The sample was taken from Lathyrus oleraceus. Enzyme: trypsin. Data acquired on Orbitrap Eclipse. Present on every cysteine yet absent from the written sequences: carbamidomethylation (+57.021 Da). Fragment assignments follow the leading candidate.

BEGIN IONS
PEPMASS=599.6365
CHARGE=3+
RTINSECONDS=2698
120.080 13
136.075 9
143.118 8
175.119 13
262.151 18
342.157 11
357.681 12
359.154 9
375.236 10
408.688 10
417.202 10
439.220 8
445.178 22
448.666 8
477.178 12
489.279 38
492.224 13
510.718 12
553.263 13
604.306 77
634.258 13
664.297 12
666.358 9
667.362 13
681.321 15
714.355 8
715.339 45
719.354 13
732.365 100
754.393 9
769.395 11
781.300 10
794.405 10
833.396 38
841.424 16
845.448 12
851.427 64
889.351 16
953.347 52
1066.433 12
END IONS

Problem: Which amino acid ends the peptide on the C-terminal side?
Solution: Lysine, written K.

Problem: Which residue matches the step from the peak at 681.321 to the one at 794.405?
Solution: Here the gap is 113.084, a match for leucine or isoleucine (L/I) with its residue mass of 113.084.

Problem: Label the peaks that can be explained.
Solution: 439.220 (y3), 553.263 (y4), 681.321 (y5), 794.405 (y6), 851.427 (y7), 492.224 (b4), 719.354 (b6), 833.396 (b7), 417.202 (b7²⁺), 664.297 (y5-NH3), 769.395 (b7-CH4SO), 408.688 (b7-NH3²⁺), 136.075 (Y immonium)

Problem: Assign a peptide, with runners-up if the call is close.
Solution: TRSM(ox)LNNLGLQNYEK (high, 99%)
Another precursor seems to contribute: FGHYEM(ox)DGLQDNLSR, charge 3, m/z 599.93; its peaks: 175.119 (y1), 262.151 (y2), 342.157 (b3), 375.236 (y3), 489.279 (y4), 604.306 (y5), 732.365 (y6), 781.300 (b6), 845.448 (y7), 953.347 (b8), 1066.433 (b9)